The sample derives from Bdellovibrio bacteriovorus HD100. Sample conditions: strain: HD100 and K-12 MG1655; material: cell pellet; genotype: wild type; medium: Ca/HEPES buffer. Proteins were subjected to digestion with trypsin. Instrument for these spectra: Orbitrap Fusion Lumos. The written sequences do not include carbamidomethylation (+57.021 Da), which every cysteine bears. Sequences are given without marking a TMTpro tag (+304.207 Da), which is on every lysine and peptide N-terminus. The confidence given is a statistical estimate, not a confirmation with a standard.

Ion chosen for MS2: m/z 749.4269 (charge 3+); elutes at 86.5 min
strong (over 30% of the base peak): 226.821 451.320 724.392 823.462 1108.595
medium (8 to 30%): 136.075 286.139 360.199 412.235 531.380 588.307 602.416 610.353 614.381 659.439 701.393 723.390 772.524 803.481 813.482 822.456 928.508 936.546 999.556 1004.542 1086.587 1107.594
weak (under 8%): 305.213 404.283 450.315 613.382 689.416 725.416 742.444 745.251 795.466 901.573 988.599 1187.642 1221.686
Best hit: IIAGLESATSGQILLDGQR [near certain, 99%]
Precursor error: -0.6 ppm | Bonds covered: 12 of 18 | Source protein: Spermidine/putrescine transport ATP-binding protein potA (Bd1419, Q6MN44) | Observed mass: 2245.259 Da | Order not shown by the fragments: I1-I2, G11-I13, L15-D16, G17-R19
Ions assigned: 360.199 -> y3 | 588.307 -> y5 | 701.393 -> y6 | 999.556 -> y9 | 1086.587 -> y10 | 1187.642 -> y11 | 531.380 -> b2 | 602.416 -> b3 | 659.439 -> b4 | 772.524 -> b5 | 901.573 -> b6 | 988.599 -> b7 | 286.139 -> int LDG | 305.213 -> tag ion